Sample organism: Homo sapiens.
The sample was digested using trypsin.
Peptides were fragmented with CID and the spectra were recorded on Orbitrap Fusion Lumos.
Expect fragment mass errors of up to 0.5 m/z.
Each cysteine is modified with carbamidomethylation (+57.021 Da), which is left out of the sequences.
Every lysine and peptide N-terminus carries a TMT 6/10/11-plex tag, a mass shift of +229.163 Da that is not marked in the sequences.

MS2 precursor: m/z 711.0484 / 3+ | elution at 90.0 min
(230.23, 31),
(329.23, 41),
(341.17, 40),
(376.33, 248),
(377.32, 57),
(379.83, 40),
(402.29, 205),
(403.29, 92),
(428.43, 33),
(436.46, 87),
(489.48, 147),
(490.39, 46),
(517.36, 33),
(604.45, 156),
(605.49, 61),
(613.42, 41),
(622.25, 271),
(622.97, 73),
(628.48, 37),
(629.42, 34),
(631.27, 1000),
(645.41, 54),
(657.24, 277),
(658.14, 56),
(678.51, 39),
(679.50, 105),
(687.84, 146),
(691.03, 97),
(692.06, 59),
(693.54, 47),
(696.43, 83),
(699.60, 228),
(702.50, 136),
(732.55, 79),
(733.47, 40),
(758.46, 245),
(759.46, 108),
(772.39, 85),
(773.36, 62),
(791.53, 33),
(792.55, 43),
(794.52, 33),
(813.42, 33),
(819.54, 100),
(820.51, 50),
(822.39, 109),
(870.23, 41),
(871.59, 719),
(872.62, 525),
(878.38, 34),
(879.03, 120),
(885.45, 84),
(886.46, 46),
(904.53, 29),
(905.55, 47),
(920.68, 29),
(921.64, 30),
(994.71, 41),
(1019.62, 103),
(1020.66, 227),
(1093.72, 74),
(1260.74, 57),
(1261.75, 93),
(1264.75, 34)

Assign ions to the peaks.
376.33 (y1), 377.32 (y1 iso1), 436.46 (b6 2+), 489.48 (y2), 490.39 (y2 iso1), 604.45 (y3), 605.49 (y3 iso1), 631.27 (y9 2+), 645.41 (b4), 657.24 (b10 2+), 678.51 (y10-H2O 2+), 687.84 (y10 2+), 732.55 (y4), 733.47 (y4 iso1), 758.46 (b5), 759.46 (b5 iso1), 819.54 (y5), 820.51 (y5 iso1), 822.39 (b13 2+), 871.59 (b6), 920.68 (y6), 1260.74 (y9)

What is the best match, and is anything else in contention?
EGDNILPDQTSQDLK
P(correct): 99%
Next best: nothing close

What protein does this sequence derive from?
Cell death regulator Aven (AVEN, Q9NQS1), residues 298 to 312.